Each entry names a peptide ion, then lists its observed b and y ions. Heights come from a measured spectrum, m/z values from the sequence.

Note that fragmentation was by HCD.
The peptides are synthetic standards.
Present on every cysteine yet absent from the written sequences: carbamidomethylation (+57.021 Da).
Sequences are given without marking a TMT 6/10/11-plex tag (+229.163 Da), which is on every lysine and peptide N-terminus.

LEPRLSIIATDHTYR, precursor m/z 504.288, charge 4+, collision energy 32
> 175.119; 20 (y1)
> 288.648; 35 (y4^2+)
> 338.182; 13 (y2)
> 343.254; 10 (b1)
> 346.162; 8 (y5^2+)
> 363.229; 2 (b4^2+)
> 396.685; 10 (y6^2+)
> 432.204; 7 (y7^2+)
> 439.230; 42 (y3)
> 463.287; 8 (b6^2+)
> 472.297; 92 (b2)
> 488.746; 3 (y8^2+)
> 514.951; 100 (y13^3+)
> 519.829; 40 (b7^2+)
> 525.973; 3 (b12^3+)
> 559.656; 3 (b13^3+)
> 576.289; 20 (y4)
> 576.371; 32 (b8^2+)
> 611.890; 30 (b9^2+)
> 614.010; 3 (b14^3+)
> 662.414; 7 (b10^2+)
> 691.316; 13 (y5)
> 719.927; 50 (b11^2+)
> 792.363; 10 (y6)
> 863.401; 8 (y7)

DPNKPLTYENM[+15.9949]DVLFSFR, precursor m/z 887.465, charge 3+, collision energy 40
> 175.119; 24 (y1)
> 322.187; 8 (y2)
> 345.197; 100 (b1)
> 409.219; 9 (y3)
> 442.250; 3 (b2)
> 457.279; 36 (b4^2+)
> 505.805; 8 (b5^2+)
> 556.293; 18 (b3)
> 562.347; 22 (b6^2+)
> 612.871; 19 (b7^2+)
> 669.372; 10 (y5)
> 694.403; 14 (b8^2+)
> 758.924; 18 (b9^2+)
> 768.440; 43 (y6)
> 815.946; 12 (b10^2+)
> 883.467; 11 (y7)
> 913.551; 6 (b4)
> 946.977; 3 (b12^2+)
> 1126.587; 14 (b15^2+)
> 1158.598; 3 (y17^2+)

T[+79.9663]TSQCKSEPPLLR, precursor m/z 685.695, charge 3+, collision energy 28
> 175.119; 47 (y1)
> 288.203; 3 (y2)
> 411.184; 31 (b1)
> 512.232; 4 (b2)
> 584.866; 8 (y8^2+)
> 595.393; 100 (y5)
> 622.809; 11 (b6^2+)
> 664.882; 15 (y9^2+)
> 724.435; 5 (y6)
> 728.911; 14 (y10^2+)
> 730.846; 95 (b8^2+)
> 772.427; 22 (y11^2+)
> 779.373; 6 (b9^2+)
> 811.467; 7 (y7)
> 822.951; 54 (y12^2+)
> 884.441; 17 (b11^2+)
> 940.983; 18 (b12^2+)

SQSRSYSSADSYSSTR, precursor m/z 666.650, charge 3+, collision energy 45
> 175.119; 61 (y1)
> 276.167; 11 (y2)
> 317.202; 15 (b1)
> 344.701; 10 (b4^2+)
> 363.199; 8 (y3)
> 388.217; 4 (b5^2+)
> 445.261; 28 (b2)
> 450.231; 17 (y4)
> 469.748; 2 (b6^2+)
> 513.264; 5 (b7^2+)
> 532.293; 16 (b3)
> 556.780; 12 (b8^2+)
> 592.299; 10 (b9^2+)
> 613.294; 12 (y5)
> 649.812; 100 (b10^2+)
> 688.394; 1 (b4)
> 693.328; 23 (b11^2+)
> 700.326; 71 (y6)
> 774.860; 4 (b12^2+)
> 815.353; 19 (y7)
> 886.390; 13 (y8)
> 912.416; 3 (b15^2+)
> 973.422; 17 (y9)
> 1060.454; 20 (y10)
> 1223.517; 7 (y11)
> 1298.617; 8 (b10)
> 1310.550; 9 (y12)
> 1385.649; 2 (b11)

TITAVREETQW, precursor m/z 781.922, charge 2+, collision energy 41
> 205.097; 12 (y1)
> 331.218; 84 (b1)
> 333.156; 4 (y2)
> 436.282; 18 (b6^2+)
> 444.302; 39 (b2)
> 500.803; 7 (b7^2+)
> 545.350; 46 (b3)
> 565.324; 17 (b8^2+)
> 615.848; 6 (b9^2+)
> 616.387; 100 (b4)
> 679.878; 11 (b10^2+)
> 715.455; 46 (b5)
> 848.390; 8 (y6)
> 947.458; 7 (y7)
> 1018.495; 8 (y8)
> 1119.543; 17 (y9)
> 1129.641; 5 (b8)
> 1232.627; 9 (y10)

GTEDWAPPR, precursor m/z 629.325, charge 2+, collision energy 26
> 175.119; 5 (y1)
> 272.172; 2 (y2)
> 287.192; 3 (b1)
> 369.224; 18 (y3)
> 388.239; 2 (b2)
> 440.262; 4 (y4)
> 517.282; 8 (b3)
> 626.341; 100 (y5)
> 632.309; 97 (b4)
> 741.368; 8 (y6)
> 818.388; 6 (b5)
> 870.410; 2 (y7)
> 889.425; 35 (b6)
> 986.478; 1 (b7)
> 1083.531; 1 (b8)

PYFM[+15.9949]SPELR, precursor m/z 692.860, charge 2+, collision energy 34
> 175.119; 38 (y1)
> 288.203; 100 (y2)
> 327.223; 2 (b1)
> 490.286; 21 (b2)
> 514.298; 17 (y4)
> 601.330; 9 (y5)
> 637.355; 20 (b3)
> 784.390; 6 (b4)
> 871.422; 10 (b5)
> 895.434; 2 (y7)
> 1058.498; 2 (y8)
> 1097.517; 12 (b7)
> 1210.602; 2 (b8)

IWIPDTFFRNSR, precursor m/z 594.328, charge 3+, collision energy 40
> 175.119; 23 (y1)
> 262.151; 6 (y2)
> 266.651; 2 (y4^2+)
> 340.185; 5 (y5^2+)
> 343.254; 68 (b1)
> 376.194; 15 (y3)
> 413.720; 5 (y6^2+)
> 464.243; 100 (y7^2+)
> 521.757; 1 (y8^2+)
> 529.334; 85 (b2)
> 532.295; 1 (y4)
> 570.283; 25 (y9^2+)
> 626.825; 6 (y10^2+)
> 642.418; 46 (b3)
> 679.363; 3 (y5)
> 703.395; 1 (b9^2+)
> 719.865; 12 (y11^2+)
> 803.933; 3 (b11^2+)
> 826.432; 2 (y6)
> 854.497; 22 (b5)
> 927.480; 8 (y7)
> 955.545; 3 (b6)
> 1042.506; 2 (y8)
> 1139.559; 17 (y9)
> 1252.643; 2 (y10)